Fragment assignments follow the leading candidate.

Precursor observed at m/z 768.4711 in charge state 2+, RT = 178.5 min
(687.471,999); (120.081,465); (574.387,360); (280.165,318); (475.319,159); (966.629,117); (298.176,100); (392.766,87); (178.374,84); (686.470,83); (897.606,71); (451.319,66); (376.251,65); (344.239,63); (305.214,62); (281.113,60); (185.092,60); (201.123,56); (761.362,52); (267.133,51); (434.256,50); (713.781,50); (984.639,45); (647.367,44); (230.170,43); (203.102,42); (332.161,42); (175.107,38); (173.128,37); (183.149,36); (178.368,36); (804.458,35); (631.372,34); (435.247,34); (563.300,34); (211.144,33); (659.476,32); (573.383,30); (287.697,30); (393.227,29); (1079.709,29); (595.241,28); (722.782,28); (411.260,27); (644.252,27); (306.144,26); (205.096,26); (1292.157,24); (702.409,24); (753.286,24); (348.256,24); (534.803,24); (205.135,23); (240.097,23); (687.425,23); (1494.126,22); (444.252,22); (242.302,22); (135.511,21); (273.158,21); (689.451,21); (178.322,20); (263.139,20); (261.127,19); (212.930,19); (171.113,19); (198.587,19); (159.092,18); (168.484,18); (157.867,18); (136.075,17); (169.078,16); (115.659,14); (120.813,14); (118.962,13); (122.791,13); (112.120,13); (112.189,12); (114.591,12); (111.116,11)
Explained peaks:
- b(4), 687.471
- imm. F, 120.081
- b(3), 574.387
- internal PIS-H2O, 280.165
- b(2), 475.319
- b(7)-H2O, 966.629
- internal PIS, 298.176
- b(6), 897.606
- b(1), 376.251
- tag ion, 305.214
- internal TT-H2O, 185.092
- internal IS, 201.123
- y(2), 267.133
- b(7), 984.639
- internal TT, 203.102
- internal TT-CO, 175.107
- internal IS-CO, 173.128
- internal LP-CO, 183.149
- internal LP, 211.144
- a(4), 659.476
- b(8)-H2O, 1079.709
- internal LPIS, 411.260
- a(1), 348.256
Best hit: (tmtpro)-AVVLPISLATTF
Reliability: 99%
Lower-ranked matches: none
PTMs: a TMTpro tag on the N-terminus
Monoisotopic mass: 1534.9295 Da
Matched intensity: 65%
Bonds covered: 7 of 11
Observed mass: 1534.928 Da
Cleavage: one end was not made by the enzyme

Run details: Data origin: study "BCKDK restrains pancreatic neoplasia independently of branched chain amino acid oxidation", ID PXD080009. Species of origin: Mus musculus. Enzymatic digestion was performed using trypsin. Precursors were fragmented using HCD; instrument: Orbitrap Fusion Lumos.